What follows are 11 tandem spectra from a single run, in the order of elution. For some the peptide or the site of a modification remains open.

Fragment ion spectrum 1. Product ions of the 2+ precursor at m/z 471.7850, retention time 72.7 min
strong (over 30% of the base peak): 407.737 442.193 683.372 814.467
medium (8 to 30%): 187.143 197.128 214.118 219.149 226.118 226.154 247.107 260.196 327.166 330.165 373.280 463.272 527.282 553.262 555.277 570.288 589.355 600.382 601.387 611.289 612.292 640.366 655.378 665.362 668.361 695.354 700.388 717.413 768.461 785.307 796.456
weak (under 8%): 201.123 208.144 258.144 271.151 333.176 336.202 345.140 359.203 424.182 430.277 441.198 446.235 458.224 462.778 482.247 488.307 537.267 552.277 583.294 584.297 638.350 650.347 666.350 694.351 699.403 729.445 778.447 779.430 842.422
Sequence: KPQTDLLK (confident, 99%)
Mods: none
Calculated monoisotopic mass: 941.5546 Da
Residues whose order the peaks leave open: none
Fragment assignments:
814.467 → y7
683.372 → b6
442.193 → int(PQTD)
407.737 → y7(2+)
555.277 → int(PQTDL)
796.456 → b7
570.288 → b5
226.118 → int(PQ)
589.355 → y5
260.196 → y2
373.280 → y3
717.413 → y6
463.272 → precursor-NH3(2+)
226.154 → b2
668.361 → int(PQTDLL)
330.165 → int(TDL)
327.166 → int(PQT)
768.461 → a7
700.388 → y6-NH3
655.378 → a6
665.362 → b6-H2O
553.262 → b5-NH3
779.430 → b7-NH3
699.403 → y6-H2O
666.350 → b6-NH3
488.307 → y4
336.202 → b3-H2O
778.447 → b7-H2O
345.140 → int(QTD)
462.778 → precursor-H2O(2+)
208.144 → b2-H2O
458.224 → int(QTDL)
552.277 → b5-H2O

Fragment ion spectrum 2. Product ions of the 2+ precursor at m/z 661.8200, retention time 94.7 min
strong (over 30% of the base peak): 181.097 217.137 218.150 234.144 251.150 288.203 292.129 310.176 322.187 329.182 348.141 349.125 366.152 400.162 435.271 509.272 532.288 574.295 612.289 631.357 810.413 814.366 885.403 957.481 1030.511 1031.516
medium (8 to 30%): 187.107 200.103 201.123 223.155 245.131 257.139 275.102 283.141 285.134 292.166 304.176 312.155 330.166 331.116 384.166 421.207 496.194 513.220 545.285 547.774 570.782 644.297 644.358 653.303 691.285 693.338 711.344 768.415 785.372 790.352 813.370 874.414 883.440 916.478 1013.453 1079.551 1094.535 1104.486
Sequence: YQFDHVWQAK with an M+1 precursor (confident, 99%)
Mods: none
Calculated monoisotopic mass: 1320.6251 Da
Residues whose order the peaks leave open: Y1-Q2, W7-Q8, A9-K10
Fragment assignments:
292.129 → b2
532.288 → y4
1031.516 → y8 13C
218.150 → y2
1030.511 → y8
329.182 → y3-NH3
631.357 → y5
790.352 → b6
768.415 → y6
275.102 → b2-NH3
201.123 → y2-NH3
570.782 → y9-H2O(2+)
691.285 → b5
1104.486 → b8
883.440 → y7

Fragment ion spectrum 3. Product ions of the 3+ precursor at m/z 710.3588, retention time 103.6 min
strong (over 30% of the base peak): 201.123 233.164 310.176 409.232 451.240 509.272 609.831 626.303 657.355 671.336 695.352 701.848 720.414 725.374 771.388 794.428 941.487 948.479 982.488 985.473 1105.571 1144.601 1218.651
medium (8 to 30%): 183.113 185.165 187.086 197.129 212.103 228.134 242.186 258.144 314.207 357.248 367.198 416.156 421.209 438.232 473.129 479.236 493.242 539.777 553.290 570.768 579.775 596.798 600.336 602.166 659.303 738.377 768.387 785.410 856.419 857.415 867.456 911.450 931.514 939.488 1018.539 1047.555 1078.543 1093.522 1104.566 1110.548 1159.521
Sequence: KIAEN(+0.98)GGWQPVYQGPNIEK (fairly confident, 85%); or something else (doubtful, 15%)
Mods: deamidation on N5
Calculated monoisotopic mass: 2128.0589 Da
Residues whose order the peaks leave open: K1-I2, A3-G7, P15-K19
Fragment assignments:
948.479 → y8
1144.601 → y10
657.355 → y6
671.336 → b7
985.473 → b9
768.387 → y7-NH3
857.415 → b8
600.336 → y5
785.410 → y7
1047.555 → y9
258.144 → y2-H2O
493.242 → b9(2+)
242.186 → b2
416.156 → int(N(+0.98)GGW)

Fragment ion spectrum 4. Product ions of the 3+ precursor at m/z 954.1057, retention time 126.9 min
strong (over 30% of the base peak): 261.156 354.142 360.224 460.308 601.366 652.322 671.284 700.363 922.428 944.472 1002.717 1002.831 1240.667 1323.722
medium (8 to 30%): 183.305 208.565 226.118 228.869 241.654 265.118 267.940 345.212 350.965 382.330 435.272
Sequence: YTDAWGNATAEANFNGSM(+15.99)NNIAGIVNK with an M+1 precursor (tentative, 50%); or something else (tentative, 50%)
Fragment assignments:
360.224 → y3
261.156 → y2
601.366 → y6
265.118 → b2

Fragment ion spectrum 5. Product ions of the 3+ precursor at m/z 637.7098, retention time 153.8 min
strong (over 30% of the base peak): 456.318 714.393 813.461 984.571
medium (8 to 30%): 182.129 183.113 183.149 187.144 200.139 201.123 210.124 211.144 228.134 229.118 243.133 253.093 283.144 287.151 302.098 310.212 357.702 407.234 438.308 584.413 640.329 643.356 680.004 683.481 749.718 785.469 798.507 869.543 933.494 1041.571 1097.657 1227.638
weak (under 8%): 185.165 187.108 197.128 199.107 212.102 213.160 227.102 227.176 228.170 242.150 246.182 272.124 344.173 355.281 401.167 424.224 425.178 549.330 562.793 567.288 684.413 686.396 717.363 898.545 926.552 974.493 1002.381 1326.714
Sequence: FRLPEAVIDADVKPLVK with an M+1 precursor (confident, 99%)
Mods: none
Calculated monoisotopic mass: 1909.1037 Da
Residues whose order the peaks leave open: F1-E5, P14-L15, V16-K17
Fragment assignments:
813.461 → b7
714.393 → b6
456.318 → y4
984.571 → y9
785.469 → a7
643.356 → b5
869.543 → y8
1041.571 → b9
1097.657 → y10
407.234 → b7(2+)
1227.638 → b11
683.481 → y6
584.413 → y5
183.149 → int(LP-CO)
798.507 → y7
211.144 → int(LP)
310.212 → int(PLV)
201.123 → int(ID-CO)
302.098 → int(DAD)
229.118 → int(ID)
287.151 → b2-NH3
357.702 → b6(2+)
438.308 → y4-H2O
401.167 → int(DADV)
199.107 → int(PE-CO)
898.545 → a8
213.160 → int(VI)
246.182 → y2
185.165 → int(VI-CO)
686.396 → a6
926.552 → b8
1326.714 → b12
227.102 → int(PE)
228.170 → y2-H2O
549.330 → y10(2+)

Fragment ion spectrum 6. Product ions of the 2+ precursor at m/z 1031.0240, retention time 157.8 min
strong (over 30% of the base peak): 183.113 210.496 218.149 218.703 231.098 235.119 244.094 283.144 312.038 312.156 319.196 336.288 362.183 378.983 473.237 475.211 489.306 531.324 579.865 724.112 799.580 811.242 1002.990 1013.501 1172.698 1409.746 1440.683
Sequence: VTEYASPHELAELMGLTAK with an M+1 precursor (fairly confident, 85%); or something else (doubtful, 15%)
Mods: none
Calculated monoisotopic mass: 2059.0296 Da
Residues whose order the peaks leave open: V1-S6, P7-L13, G15-L16, A18-K19
Fragment assignments:
1409.746 → y13
319.196 → y3
183.113 → b2-H2O
218.149 → y2
312.156 → b3-H2O
489.306 → y5
1440.683 → b13
475.211 → b4-H2O

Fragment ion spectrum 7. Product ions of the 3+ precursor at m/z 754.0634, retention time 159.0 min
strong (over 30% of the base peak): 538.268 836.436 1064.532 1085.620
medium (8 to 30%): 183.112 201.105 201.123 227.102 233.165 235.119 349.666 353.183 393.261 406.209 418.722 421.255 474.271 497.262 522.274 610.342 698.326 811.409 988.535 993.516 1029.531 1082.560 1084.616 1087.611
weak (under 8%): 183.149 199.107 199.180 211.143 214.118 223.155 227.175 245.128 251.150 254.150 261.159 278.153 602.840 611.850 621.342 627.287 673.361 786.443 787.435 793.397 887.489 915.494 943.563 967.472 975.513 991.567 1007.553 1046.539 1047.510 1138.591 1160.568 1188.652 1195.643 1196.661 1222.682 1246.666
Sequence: HPYTQALLSAIPMPELGHQR with an M+1 precursor (confident, 99%)
Mods: none
Calculated monoisotopic mass: 2258.1630 Da
Residues whose order the peaks leave open: H1-P2, Y3-Q5, L8-A10, P14-E15, G17-R20
Fragment assignments:
1064.532 → y9
836.436 → y7
698.326 → b6
811.409 → b7
497.262 → y4
1082.560 → b10
418.722 → y7(2+)
406.209 → b7(2+)
610.342 → y5
227.102 → int(PE)
349.666 → b6(2+)
183.112 → int(LS-H2O)
993.516 → b9-H2O
201.123 → int(LS)
235.119 → b2
199.180 → int(LL-CO)
967.472 → y8
199.107 → int(PE-CO)
793.397 → b7-H2O
211.143 → int(IP)
183.149 → int(IP-CO)
1195.643 → b11
227.175 → int(LL)
627.287 → b5
1047.510 → y9-NH3

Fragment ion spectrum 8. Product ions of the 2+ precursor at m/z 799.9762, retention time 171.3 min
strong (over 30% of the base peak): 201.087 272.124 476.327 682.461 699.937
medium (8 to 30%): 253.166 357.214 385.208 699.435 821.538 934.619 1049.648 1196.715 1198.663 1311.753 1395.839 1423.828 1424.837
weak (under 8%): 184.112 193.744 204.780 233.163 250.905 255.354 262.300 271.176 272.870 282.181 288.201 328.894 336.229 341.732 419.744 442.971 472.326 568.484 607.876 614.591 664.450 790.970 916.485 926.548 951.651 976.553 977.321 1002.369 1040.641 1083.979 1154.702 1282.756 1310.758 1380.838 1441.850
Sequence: AEAIFDLRPLAIIR with an M+1 precursor (confident, 99%)
Mods: none
Calculated monoisotopic mass: 1596.9352 Da
Residues whose order the peaks leave open: A1-E2, F5-D6, L7-R8, P9-L10, A11-I12
Fragment assignments:
476.327 → y8(2+)
272.124 → b3
682.461 → y6
201.087 → b2
699.937 → y12(2+) 13C
1196.715 → y10-NH3
699.435 → y12(2+)
1049.648 → y9-NH3
934.619 → y8-NH3
1395.839 → a13
1424.837 → b13 13C
821.538 → y7-NH3
1423.828 → b13
357.214 → a4
385.208 → b4
916.485 → b8
282.181 → int(PLA)
271.176 → y2-NH3
1380.838 → y12-NH3
288.201 → y2
472.326 → y4
951.651 → y8

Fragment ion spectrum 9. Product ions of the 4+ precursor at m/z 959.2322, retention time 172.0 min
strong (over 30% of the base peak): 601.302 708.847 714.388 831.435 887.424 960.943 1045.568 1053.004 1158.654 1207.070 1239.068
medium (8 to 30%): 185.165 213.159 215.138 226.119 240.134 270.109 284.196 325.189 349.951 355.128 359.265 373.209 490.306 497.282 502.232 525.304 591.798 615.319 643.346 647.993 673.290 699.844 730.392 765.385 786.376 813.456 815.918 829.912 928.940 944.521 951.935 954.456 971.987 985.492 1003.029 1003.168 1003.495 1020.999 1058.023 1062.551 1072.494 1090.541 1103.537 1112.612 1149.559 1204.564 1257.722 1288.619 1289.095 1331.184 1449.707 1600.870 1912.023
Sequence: RTELRPQEGDFSIEDM(+15.99)IAQEDVVITITHEGFIK with an M+1 precursor (confident, 99%)
Mods: oxidation on M16
Calculated monoisotopic mass: 3831.8989 Da
Residues whose order the peaks leave open: R1-D10, F11-S12, I17-A18, E20-D21, H28-K33
Fragment assignments:
887.424 → b15(2+)
960.943 → b16(2+)
1158.654 → y10
1045.568 → y9
1053.004 → b18(2+)
831.435 → y7
1239.068 → b21(2+)
708.847 → b12(2+)
829.912 → b14(2+)
591.798 → b10(2+)
765.385 → b13(2+)
185.165 → int(VI-CO)
1257.722 → y11
213.159 → int(VI)
699.844 → b12-H2O(2+)
730.392 → y6
226.119 → int(PQ)
1600.870 → y14
215.138 → int(IT)
944.521 → y8
951.935 → b16-H2O(2+)

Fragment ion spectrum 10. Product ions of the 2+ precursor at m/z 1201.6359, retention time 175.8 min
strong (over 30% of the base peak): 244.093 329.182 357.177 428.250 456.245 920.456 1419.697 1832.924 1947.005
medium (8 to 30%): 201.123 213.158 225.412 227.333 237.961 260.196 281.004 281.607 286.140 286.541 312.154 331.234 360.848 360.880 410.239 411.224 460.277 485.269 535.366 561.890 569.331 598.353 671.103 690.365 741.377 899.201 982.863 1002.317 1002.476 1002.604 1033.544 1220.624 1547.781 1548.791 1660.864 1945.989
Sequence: GADLVIGDIKAEWLTETEEALK with an M+1 precursor (confident, 99%)
Mods: none
Calculated monoisotopic mass: 2400.2424 Da
Residues whose order the peaks leave open: G1-D3, G7-D8, A11-W13, T15-E16, T17-E18, L21-K22
Fragment assignments:
357.177 → b4
456.245 → b5
244.093 → b3
329.182 → a4
1419.697 → y12
920.456 → y8
1832.924 → y16
1947.005 → y17 13C
428.250 → a5
1548.791 → y13 13C
569.331 → b6
690.365 → y6
1547.781 → y13
1660.864 → y14
1033.544 → y9
741.377 → b8
1945.989 → y17
331.234 → y3
286.140 → int(IGD)
460.277 → y4
213.158 → int(LV)
260.196 → y2

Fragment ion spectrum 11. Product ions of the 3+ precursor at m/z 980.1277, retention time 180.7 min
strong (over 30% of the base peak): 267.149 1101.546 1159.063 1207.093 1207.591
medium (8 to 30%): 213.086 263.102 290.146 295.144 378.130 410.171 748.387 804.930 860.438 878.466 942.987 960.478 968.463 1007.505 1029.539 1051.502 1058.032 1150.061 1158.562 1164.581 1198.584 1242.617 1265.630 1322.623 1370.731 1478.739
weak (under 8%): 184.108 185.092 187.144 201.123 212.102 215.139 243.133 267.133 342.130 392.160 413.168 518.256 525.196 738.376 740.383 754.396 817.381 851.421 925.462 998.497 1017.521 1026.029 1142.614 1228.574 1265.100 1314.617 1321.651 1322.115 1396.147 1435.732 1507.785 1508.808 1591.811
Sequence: FFDDPN(+0.98)STEEFLPRPFGIFYVEDR (leaning, 75%); or FFDDPNSTEEFLPRPFGIFYVEDR with an M+1 precursor (doubtful, 20%)
Fragment assignments (first sequence):
1207.591 → y20(2+)
267.149 → a2
1101.546 → y18(2+)
1159.063 → y19(2+)
1322.623 → y22(2+)
1058.032 → y17(2+)
1478.739 → y12-NH3
1242.617 → y10
1198.584 → y20-H2O(2+)
295.144 → b2
290.146 → y2
1007.505 → y16(2+)
942.987 → y15(2+)
878.466 → y14(2+)
748.387 → y12(2+)
378.130 → int(FDD)
804.930 → y13(2+)
263.102 → int(FD)
410.171 → b3
213.086 → int(DP)
1150.061 → y19-H2O(2+)
998.497 → y8
518.256 → y4
1591.811 → y13-NH3
525.196 → b4
185.092 → int(DP-CO)
1265.100 → y21(2+)
392.160 → b3-H2O
1396.147 → y23(2+)

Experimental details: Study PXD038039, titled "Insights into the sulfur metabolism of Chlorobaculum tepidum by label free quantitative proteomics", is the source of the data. Sample organism: Chlorobaculum tepidum TLS. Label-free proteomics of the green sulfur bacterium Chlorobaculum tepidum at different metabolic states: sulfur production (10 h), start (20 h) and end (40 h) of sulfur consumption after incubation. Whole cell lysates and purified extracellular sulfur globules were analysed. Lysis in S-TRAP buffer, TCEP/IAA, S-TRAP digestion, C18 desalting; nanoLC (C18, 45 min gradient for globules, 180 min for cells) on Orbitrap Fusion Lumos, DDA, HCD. Sample details: material: whole cell lysate; time: 20 hours post incubation. Proteins were proteolysed with trypsin. Fragmented by HCD.